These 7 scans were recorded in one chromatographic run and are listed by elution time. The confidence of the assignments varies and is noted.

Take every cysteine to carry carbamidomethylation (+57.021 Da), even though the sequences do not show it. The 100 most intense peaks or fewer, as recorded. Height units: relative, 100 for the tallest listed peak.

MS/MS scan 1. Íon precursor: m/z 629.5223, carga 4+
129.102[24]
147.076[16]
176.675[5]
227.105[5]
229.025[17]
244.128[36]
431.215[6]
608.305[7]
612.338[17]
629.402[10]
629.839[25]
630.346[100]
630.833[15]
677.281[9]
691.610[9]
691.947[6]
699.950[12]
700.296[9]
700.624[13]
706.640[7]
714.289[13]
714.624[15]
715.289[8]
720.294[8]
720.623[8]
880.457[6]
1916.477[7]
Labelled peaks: nothing assigned
Candidate: no peptide assigned

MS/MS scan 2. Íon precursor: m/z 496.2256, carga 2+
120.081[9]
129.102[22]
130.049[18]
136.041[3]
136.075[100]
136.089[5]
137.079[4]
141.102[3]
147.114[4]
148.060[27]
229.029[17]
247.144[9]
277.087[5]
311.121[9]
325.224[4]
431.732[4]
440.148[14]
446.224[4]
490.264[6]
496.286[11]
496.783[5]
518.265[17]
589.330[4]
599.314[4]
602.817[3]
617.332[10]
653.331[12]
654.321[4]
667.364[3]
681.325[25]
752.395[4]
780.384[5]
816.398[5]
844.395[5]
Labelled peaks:
148.060 y1
311.121 y2
518.265 b4
681.325 b5
844.395 b6
130.049 y1-18
325.224 b3-64
617.332 b5-64
653.331 a5
816.398 a6
277.087 int(M(+15.99)E)
440.148 int(M(+15.99)EY)
136.075 immonium Y
137.079 immonium Y M+1
Candidate: KIM(+15.99)EYYE (75%)

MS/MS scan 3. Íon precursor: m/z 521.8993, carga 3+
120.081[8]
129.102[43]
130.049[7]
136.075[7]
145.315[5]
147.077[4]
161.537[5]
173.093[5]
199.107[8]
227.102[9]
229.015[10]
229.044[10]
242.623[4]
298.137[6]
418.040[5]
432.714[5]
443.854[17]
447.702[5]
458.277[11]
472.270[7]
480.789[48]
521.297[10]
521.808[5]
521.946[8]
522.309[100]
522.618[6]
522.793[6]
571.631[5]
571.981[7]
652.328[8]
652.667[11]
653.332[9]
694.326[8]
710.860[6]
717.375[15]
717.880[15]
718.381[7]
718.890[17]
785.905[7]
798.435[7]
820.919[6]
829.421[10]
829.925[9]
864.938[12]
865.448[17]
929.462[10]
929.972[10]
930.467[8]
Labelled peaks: nothing assigned
Candidate: unknown

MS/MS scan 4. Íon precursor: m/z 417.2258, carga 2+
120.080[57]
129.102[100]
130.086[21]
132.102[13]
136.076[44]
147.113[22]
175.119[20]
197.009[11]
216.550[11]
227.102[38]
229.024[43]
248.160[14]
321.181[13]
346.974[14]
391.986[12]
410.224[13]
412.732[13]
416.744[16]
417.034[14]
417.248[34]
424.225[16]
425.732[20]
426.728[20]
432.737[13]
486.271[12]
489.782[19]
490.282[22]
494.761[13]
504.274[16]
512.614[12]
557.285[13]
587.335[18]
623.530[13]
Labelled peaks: nothing assigned
Candidate: unassigned

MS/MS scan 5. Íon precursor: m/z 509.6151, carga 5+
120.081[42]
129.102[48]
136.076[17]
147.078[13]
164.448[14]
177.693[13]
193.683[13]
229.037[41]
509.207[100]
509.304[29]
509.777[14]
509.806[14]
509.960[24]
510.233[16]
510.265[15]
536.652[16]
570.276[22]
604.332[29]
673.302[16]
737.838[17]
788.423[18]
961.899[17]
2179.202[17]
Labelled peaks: nothing assigned
Candidate: no reliable match

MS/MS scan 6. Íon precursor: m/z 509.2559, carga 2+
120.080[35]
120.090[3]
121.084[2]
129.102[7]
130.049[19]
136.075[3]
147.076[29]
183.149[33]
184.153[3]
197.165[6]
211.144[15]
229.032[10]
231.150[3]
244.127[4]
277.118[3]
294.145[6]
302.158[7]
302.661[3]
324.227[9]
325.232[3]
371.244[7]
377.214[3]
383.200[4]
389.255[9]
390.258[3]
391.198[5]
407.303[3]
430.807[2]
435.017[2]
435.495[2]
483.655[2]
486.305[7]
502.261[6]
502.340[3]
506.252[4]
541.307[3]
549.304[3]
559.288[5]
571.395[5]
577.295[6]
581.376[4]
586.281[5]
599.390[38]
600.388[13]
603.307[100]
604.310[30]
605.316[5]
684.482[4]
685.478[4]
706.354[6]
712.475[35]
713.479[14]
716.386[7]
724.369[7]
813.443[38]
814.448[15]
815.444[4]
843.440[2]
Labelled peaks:
147.076 y1
294.145 y2
244.127 b2
391.198 b3
577.295 b5
724.369 b6
130.049 y1-17
277.118 y2-17
559.288 b5-18
706.354 b6-18
549.304 a5
120.080 immonium F
121.084 immonium F M+1
Candidate: KDFSVFFQ (95%)
Mods: none
Likely interfering peptide: KFIPLIPIPERTT/3 at m/z 508.98, with y3 377.214, b3 389.255, b4 486.305, b5 599.390, y5 603.307, b6 712.475, y7 813.443

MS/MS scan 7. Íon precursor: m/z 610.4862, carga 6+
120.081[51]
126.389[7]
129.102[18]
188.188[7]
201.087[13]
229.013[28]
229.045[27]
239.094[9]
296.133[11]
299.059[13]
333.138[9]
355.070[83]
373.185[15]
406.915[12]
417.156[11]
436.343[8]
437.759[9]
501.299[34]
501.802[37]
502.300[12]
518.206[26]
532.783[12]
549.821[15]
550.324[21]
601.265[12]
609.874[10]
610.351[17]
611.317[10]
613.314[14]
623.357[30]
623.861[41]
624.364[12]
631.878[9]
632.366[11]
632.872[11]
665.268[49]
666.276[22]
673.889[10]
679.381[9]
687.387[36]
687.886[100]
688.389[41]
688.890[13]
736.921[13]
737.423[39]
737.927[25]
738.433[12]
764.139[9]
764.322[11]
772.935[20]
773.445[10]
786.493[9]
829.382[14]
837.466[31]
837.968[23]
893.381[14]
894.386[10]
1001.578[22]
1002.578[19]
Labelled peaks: nothing assigned
Candidate: not identified

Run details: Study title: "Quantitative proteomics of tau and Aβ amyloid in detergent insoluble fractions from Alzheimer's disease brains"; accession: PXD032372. Source organism: Homo sapiens. The sample: material: frontal cortex; clinical group: Alzheimer's disease. Digested with Lys-N. Instrument = Orbitrap Eclipse; fragmentation = HCD.